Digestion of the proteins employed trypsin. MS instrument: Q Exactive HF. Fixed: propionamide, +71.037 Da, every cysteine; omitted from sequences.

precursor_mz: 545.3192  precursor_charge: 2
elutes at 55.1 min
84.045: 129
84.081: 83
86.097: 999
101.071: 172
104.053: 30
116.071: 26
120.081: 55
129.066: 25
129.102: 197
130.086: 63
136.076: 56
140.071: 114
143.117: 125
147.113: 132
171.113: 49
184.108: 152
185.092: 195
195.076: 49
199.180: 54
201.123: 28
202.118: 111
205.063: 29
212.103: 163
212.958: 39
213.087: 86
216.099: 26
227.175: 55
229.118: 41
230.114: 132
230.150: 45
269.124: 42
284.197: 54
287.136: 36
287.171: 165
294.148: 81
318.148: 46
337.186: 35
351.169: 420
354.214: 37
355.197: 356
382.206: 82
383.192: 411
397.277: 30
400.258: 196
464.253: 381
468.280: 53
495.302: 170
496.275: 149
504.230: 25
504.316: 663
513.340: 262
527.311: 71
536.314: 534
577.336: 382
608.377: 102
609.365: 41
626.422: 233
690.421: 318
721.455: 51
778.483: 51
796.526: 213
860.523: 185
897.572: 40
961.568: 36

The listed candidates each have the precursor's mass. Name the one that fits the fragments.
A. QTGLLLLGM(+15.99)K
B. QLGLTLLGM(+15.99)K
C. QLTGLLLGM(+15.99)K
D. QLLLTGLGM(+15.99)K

A fits best. Count the b and y ions that match: 10 for A, 6 for B, 7 for C and 5 for D.

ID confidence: firm, 99%
Ion assignments: 147.113 -> y1; 294.148 -> y2; 351.169 -> y3; 464.253 -> y4; 577.336 -> y5; 690.421 -> y6; 860.523 -> y8; 961.568 -> y9; 230.114 -> b2; 287.136 -> b3; 129.102 -> y1-H2O; 130.086 -> y1-NH3; 230.150 -> y2-CH4SO; 287.171 -> y3-CH4SO; 400.258 -> y4-CH4SO; 513.340 -> y5-CH4SO; 626.422 -> y6-CH4SO; 796.526 -> y8-CH4SO; 897.572 -> y9-CH4SO; 212.103 -> b2-H2O; 213.087 -> b2-NH3; 269.124 -> b3-H2O; 382.206 -> b4-H2O; 383.192 -> b4-NH3; 496.275 -> b5-NH3; 608.377 -> b6-H2O; 609.365 -> b6-NH3; 721.455 -> b7-H2O; 778.483 -> b8-H2O; 101.071 -> a1; 202.118 -> a2; 536.314 -> parent-H2O^2; 143.117 -> int GL-CO; 171.113 -> int GL; 199.180 -> int LL-CO; 205.063 -> int GM(+15.99); 227.175 -> int LL; 284.197 -> int GLL; 318.148 -> int LGM(+15.99); 84.045 -> imm(Q-NH3); 84.081 -> imm(K-NH3); 86.097 -> imm(L/I); 104.053 -> imm(M)